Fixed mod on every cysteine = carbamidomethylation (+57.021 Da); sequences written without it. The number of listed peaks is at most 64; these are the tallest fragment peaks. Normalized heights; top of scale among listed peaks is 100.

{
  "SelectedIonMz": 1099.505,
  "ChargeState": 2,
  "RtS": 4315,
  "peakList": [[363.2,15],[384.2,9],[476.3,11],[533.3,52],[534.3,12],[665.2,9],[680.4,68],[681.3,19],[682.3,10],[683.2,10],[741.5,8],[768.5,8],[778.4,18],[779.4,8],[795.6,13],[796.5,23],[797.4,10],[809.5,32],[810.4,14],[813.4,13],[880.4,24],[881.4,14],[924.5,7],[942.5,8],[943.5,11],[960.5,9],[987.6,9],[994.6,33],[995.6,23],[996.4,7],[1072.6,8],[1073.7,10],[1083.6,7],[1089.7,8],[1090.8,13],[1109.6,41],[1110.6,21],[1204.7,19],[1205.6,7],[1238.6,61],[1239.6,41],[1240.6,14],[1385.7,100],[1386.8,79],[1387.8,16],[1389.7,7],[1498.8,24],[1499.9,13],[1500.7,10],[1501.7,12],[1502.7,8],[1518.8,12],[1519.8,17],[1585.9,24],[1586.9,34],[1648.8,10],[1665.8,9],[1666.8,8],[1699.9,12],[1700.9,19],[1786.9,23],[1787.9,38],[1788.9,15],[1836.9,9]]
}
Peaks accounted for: y3 at 363.2 | y4 at 476.3 | y5 at 533.3 | y6 at 680.4 | y7 at 809.5 | y8 at 880.4 | y9 at 994.6 | y10 at 1109.6 | y11 at 1238.6 | y12 at 1385.7 | y13 at 1498.8 | y14 at 1585.9 | y15 at 1699.9 | y16 at 1786.9 | b8 at 813.4 | b9 at 960.5 | b10 at 1089.7 | b11 at 1204.7 | b13 at 1389.7 | b14 at 1518.8 | b15 at 1665.8 | b8-NH3 at 796.5 | b9-H2O at 942.5 | b9-NH3 at 943.5 | b10-NH3 at 1072.6 | b14-NH3 at 1501.7 | b15-NH3 at 1648.8 | a4 at 384.2 | prec-H2O 2+ at 1090.8 | y5 13C at 534.3 | y6 13C at 681.3 | b8-NH3 13C at 797.4 | y7 13C at 810.4 | y8 13C at 881.4 | y9 13C at 995.6 | y10 13C at 1110.6 | b11 13C at 1205.6 | y11 13C at 1239.6 | y12 13C at 1386.8 | y13 13C at 1499.9 | b14-NH3 13C at 1502.7 | b15 13C at 1666.8
Proposed peptides:
  GPAWSNSLFEDNAEFGLGMR (99%)
Modifications: none | Share of listed intensity explained: 76% | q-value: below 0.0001 | Observed mass: 2196.995 Da

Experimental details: The origin of the sample is Cutibacterium granulosum DSM 20700. The digestion used trypsin. Peptides were fragmented with CID and the spectra were recorded on Orbitrap Fusion Lumos. Fragment m/z values are accurate only to about 0.5.